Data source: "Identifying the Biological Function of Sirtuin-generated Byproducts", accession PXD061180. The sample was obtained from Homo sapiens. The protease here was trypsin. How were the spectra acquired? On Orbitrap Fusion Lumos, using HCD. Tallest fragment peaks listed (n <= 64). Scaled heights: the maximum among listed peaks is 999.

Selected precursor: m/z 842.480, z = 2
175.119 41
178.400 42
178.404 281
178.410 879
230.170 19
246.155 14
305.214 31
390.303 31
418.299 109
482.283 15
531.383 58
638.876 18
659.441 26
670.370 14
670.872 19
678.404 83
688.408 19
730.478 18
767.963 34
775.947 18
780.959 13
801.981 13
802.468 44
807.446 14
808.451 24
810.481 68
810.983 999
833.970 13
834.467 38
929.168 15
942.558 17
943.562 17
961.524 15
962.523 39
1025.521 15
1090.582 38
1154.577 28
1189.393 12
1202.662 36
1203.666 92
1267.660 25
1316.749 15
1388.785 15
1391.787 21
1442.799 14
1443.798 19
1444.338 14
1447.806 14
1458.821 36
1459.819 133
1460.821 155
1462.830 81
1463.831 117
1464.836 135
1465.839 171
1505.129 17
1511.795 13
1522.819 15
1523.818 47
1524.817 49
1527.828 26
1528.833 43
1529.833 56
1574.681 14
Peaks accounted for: 175.119 -> y1+ | 246.155 -> y2+ | 305.214 -> tag ion | 390.303 -> a1+ | 418.299 -> b1+ | 482.283 -> y4+ | 531.383 -> b2+ | 659.441 -> b3+ | 670.370 -> b9++ | 670.872 -> b9++ isotope | 678.404 -> y6+ | 730.478 -> b4+ | 807.446 -> y7+ | 810.481 -> p-CH4SO++ | 833.970 -> p-NH3++ | 942.558 -> b6-CH4SO+ | 943.562 -> b6-CH4SO+ isotope | 961.524 -> y9-CH4SO+ | 1025.521 -> y9+ | 1202.662 -> y11-CH4SO+
Proposed peptide: (tmtpro)-LLQAM(ox)EPVHVAR
Assignment confidence: 90%
Monoisotopic mass: 1682.9463 Da | Share of listed intensity explained: 14% | Organism: Homo sapiens | Precursor neutral mass: 1682.945 Da | Order not fixed by the main ion series: P7-V8